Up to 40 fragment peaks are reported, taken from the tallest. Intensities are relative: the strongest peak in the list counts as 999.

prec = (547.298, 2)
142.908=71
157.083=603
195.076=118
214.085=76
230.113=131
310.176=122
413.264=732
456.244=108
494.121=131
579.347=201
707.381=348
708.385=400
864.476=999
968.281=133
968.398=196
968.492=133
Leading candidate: TQGVEGLVYK
Estimated confidence: 90%
Competing matches: none close
Modifications: none
Formula: C49H80N12O16
Calculated mass: 1092.5815 Da
Explained intensity: 41%
Cleavages seen: 4 of 9
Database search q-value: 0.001
Protein match: Ribosomal protein S10 (SS50377_13347, V6LPD7)
Residues: 30-39
Organism: Spironucleus salmonicida
Precursor neutral mass: 1092.581 Da
Peak assignments: b(2)+ = 230.113, y(2)+ = 310.176, y(5)+ = 579.347, y(6)+ = 708.385, y(8)+ = 864.476

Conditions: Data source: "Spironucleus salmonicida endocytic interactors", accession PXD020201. Organism: Spironucleus salmonicida. Sample conditions: extract: native anti-HA co-immunoprecipitation eluate. The digest was prepared with trypsin. MS instrument: Orbitrap Fusion Lumos.